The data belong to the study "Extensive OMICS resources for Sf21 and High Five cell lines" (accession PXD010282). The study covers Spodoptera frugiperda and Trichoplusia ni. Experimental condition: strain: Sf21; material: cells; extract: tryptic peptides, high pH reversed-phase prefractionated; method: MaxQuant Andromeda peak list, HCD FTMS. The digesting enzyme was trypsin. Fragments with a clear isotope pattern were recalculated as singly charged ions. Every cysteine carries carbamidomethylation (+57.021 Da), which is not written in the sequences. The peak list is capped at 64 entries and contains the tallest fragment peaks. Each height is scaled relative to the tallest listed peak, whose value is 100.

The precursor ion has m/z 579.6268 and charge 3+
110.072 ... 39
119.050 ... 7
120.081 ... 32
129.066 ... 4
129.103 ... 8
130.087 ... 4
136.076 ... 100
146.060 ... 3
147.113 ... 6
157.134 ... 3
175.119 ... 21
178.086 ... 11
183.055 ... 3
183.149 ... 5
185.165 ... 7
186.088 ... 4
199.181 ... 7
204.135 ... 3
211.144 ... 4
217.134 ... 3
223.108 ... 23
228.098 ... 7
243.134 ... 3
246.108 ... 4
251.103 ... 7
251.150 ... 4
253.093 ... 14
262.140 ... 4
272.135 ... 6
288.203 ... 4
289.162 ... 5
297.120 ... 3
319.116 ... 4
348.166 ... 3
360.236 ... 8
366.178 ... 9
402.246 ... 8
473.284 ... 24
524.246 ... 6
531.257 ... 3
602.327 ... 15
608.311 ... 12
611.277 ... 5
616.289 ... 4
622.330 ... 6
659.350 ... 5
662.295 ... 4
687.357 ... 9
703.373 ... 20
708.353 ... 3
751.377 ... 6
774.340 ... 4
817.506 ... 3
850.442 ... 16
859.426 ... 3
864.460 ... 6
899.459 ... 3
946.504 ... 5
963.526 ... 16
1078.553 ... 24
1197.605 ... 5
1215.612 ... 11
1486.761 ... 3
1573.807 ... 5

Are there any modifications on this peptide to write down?
No, none to report.

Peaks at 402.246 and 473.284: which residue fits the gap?
The gap comes to 71.038. The residue that fits is alanine (A), residue mass 71.037.

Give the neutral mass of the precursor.
1735.859 Da, i.e. (m/z − 1.00728) × 3.

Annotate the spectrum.
y_1 +R (175.119), y_2 +N (289.162), y_3 +L (402.246), y_4 +A (473.284), y_5 +E (602.327), y_6 +T (703.373), y_7 +F (850.442), y_8 +L (963.526), y_9 +D (1078.553), y_10 +H (1215.612), y_10++ (608.311), y_13 +SAI (1486.761), y_14 +S (1573.807), b_2 +YS (251.103), b_7 (774.340), y_2-NH3 (272.135), y_8-NH3 (946.504), y_10-H2O (1197.605), a_2 (223.108), internal SSA-H2O (228.098), internal SSA (246.108), internal IH (251.150), internal HD (253.093), internal IHD (366.178), immonium H (110.072), immonium F (120.081), immonium Y (136.076)

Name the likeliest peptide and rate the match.
YSSAIHDLFTEALNR
Conf.: 99%

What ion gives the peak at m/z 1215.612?
m/z 1215.612 represents y_10, namely the last 10 residues (HDLFTEALNR), charge 1+.